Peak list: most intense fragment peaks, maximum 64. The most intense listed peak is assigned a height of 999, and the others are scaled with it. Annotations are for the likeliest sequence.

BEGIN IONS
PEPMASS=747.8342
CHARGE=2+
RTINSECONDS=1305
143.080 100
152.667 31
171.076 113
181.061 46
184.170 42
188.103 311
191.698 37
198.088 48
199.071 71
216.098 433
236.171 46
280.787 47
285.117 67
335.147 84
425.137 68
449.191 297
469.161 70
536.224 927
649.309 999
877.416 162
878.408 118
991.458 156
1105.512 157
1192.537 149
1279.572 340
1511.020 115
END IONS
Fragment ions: y2 (335.147) | y3 (449.191) | y4 (536.224) | y5 (649.309) | y7 (877.416) | y8 (991.458) | y9 (1105.512) | y10 (1192.537) | y11 (1279.572) | b2 (216.098) | b2-H2O (198.088) | b2-NH3 (199.071) | b3-H2O (285.117) | a2 (188.103)
Best hit: NTSSNNEVLSNC(+57.02)R, probability 0.99
Theoretical neutral mass: 1493.6529 Da | Matched intensity: 83% | Backbone bonds with an ion: 9 of 12 | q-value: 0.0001 | Species: Plasmodium falciparum

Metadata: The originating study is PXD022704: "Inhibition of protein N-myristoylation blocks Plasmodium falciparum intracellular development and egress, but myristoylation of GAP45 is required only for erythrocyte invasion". The sample under study is from Plasmodium falciparum 3D7. Recorded for this sample: strain: 3D7; material: schizont-stage parasites (saponin-lysed infected erythrocytes); treatment: vehicle (DMSO); time: 11 hours labelling, 34 to 45 hours post-invasion; medium: RPMI 1640 with Albumax II; extract: YnMyr-labelled proteins, neutravidin enriched. The protease here was trypsin. The data come from Q Exactive.